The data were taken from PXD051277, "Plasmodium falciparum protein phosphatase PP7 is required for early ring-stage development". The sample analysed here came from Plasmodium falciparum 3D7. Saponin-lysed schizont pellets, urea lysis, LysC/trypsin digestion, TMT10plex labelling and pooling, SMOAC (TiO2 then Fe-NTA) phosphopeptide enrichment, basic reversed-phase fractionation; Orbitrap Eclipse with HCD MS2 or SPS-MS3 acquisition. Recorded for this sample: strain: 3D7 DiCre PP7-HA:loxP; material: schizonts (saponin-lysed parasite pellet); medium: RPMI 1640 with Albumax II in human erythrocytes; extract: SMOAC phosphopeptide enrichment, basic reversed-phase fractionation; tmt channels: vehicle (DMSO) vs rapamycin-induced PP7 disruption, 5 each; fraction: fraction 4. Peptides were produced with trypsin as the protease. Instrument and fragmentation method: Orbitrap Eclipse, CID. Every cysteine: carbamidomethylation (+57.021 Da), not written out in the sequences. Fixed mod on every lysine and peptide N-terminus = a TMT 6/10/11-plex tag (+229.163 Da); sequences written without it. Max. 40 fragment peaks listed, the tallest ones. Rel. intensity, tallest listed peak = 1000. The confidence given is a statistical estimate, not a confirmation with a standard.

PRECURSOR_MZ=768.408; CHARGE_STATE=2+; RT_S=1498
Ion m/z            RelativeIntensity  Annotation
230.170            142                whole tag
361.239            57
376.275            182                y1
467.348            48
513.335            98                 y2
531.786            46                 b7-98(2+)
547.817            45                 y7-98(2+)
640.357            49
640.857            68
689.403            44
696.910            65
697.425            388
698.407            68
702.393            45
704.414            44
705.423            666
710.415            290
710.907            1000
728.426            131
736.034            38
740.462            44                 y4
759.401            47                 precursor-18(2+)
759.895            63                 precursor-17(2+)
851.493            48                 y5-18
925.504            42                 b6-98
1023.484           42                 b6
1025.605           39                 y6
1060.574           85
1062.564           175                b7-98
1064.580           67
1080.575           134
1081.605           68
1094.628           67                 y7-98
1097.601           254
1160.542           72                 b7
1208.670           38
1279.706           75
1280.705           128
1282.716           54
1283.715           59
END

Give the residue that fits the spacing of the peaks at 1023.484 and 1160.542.
The match is histidine (H): gap 137.058, residue mass 137.059.

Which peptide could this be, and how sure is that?
NS(ph)RENIHK (prob. 99%)